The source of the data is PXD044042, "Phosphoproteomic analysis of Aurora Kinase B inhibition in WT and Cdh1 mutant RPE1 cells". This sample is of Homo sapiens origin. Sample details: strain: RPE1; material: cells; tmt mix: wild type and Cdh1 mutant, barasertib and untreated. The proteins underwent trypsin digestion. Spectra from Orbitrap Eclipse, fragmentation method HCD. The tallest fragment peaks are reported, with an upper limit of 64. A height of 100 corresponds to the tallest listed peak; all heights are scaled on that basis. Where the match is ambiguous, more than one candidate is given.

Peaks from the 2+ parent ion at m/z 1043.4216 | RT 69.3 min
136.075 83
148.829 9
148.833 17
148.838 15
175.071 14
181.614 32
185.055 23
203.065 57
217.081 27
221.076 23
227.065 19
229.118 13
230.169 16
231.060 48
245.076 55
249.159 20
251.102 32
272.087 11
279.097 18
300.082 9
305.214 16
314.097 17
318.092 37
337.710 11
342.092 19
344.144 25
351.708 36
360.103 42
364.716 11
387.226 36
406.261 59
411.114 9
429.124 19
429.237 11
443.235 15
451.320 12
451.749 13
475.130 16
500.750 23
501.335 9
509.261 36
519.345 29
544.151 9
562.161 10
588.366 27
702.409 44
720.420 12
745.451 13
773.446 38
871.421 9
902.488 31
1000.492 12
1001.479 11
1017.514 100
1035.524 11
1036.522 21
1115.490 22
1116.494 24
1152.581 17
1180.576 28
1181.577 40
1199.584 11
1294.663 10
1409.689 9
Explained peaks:
- y2, 221.08
- b1, 406.26
- b2, 519.35
- b5, 871.42
- b7, 1115.49
- y2-18, 203.07
- y3-18, 318.09
- y5-18, 562.16
- b2-18, 501.34
- b3-98, 588.37
- b4-98, 702.41
- b5-98, 773.45
- b6-98, 902.49
- b7-98, 1017.51
- b8-98, 1180.58
- DDE-18 internal, 342.09
- LDD internal, 344.14
- DDE internal, 360.10
- DDED internal, 475.13
- imm Y, 136.08
- intact tag, 305.21
- b7+i, 1116.49
- b8-98+i, 1181.58
Matches: {"(tmtpro)-TLS(ph)NAEDYLDDEDSD": 0.99}
Chemical formula: C76[13C]7H126N17[15N]2O41P | Calculated mass: 2084.8272 Da | Precursor mass error: +0.7 ppm | Share of listed intensity explained: 51% | Protein match: Osteoclast-stimulating factor 1 (OSTF1, Q92882) | Organism: Homo sapiens | Precursor neutral mass: 2084.829 Da